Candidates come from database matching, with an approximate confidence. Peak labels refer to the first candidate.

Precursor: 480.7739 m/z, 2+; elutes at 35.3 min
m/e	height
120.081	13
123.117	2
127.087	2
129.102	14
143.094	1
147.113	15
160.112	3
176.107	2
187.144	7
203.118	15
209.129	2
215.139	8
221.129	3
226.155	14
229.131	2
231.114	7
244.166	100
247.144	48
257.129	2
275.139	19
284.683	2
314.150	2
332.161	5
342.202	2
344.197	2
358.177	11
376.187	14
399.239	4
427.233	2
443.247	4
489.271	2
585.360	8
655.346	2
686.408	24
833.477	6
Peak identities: 244.166 y2 | 247.144 a2 | 686.408 y6 | 275.139 b2 | 147.113 y1 | 376.187 b3 | 129.102 y1-H2O | 226.155 y2-H2O | 120.081 immonium F | 358.177 b3-H2O | 215.139 int. TL | 585.360 y5 | 187.144 int. TL-CO | 833.477 y7 | 443.247 int. TLLD | 342.202 int. LLD | 489.271 b4 | 257.129 b2-H2O
Call: (+26.02)-TFTLLDPK [high]
PTMs: an acetaldehyde adduct on the N-terminus
Calculated mass: 959.5328 Da
Precursor mass error: +0.5 ppm
Intensity explained: 85%
Backbone bonds with an ion: 6 of 7
Protein: N-acetylmuramoyl-L-alanine amidase (PGLYRP2, Q96PD5)
Stretches of unproven order: L5-D6

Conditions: The specimen is from Homo sapiens. Protease used: trypsin. The mass spectrometer was Orbitrap Exploris 480.